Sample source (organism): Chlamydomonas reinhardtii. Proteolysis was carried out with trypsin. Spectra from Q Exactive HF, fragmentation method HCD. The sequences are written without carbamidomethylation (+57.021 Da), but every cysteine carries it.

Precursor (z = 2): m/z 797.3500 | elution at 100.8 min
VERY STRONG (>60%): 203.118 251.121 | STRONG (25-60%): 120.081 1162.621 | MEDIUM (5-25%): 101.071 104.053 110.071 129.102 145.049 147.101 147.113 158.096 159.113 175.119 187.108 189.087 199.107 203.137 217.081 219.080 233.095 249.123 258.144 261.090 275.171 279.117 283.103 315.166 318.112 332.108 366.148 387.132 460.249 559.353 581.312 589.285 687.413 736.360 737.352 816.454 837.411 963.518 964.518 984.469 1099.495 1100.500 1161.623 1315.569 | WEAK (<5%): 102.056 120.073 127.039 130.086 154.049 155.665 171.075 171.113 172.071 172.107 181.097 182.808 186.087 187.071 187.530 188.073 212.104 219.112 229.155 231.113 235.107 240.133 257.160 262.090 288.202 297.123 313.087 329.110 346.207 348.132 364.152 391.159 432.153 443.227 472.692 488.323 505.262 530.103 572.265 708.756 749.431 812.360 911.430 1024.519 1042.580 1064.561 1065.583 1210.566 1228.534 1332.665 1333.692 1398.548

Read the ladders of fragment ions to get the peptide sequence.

With m/z 797.3500 and charge 2+, the precursor has a neutral mass of 1592.685 Da.

Starting from water plus a proton (19.018), the y series reads from the C-terminus:
y1 147.113: +128.095 = K
y2 275.171: +128.058 = Q
y3 346.207: +71.036 = A
y4 460.249: +114.042 = N
y5 589.285: +129.036 = E
y6 736.360: +147.075 = F
y7 837.411: +101.051 = T
y8 984.469: +147.058 = F
y9 1099.495: +115.026 = D
y10 1228.534: +129.039 = E
y11 1315.569: +87.035 = S
MH+ exceeds the last y ion by 278.12, corresponding to a gap that may be F + M (this step gives no order)

b ladder as read from the N-terminus, with a proton (1.007) as the base:
b2 279.117: +278.110 = a gap that may be D + Y, or F + M (this step gives no order)
b3 366.148: +87.031 = S

Sequence with mass gaps: (278.110 Da)SEDFTFENAQK.

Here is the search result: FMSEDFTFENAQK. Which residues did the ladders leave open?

278.110 = FM (calculated 278.109)
Its calculated mass is 1592.682 Da, and the precursor gives 1592.685.

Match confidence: very strong
Peak assignments: Q immonium (101.071) | E immonium (102.056) | M immonium (104.053) | F immonium (120.081) | y1-18 (129.102) | y1-17 (130.086) | y1 (147.113) | a2 (251.121) | y2-18 (257.160) | y2-17 (258.144) | y2 (275.171) | b2 (279.117) | internal SED (332.108) | y3 (346.207) | b3-18 (348.132) | internal DFT (364.152) | b3 (366.148) | internal FEN (391.159) | y4-17 (443.227) | y4 (460.249) | y5-17 (572.265) | y5 (589.285) | y6 (736.360) | y7 (837.411) | y8 (984.469) | y9 (1099.495) | y9 iso1 (1100.500) | y10 (1228.534) | y11 (1315.569)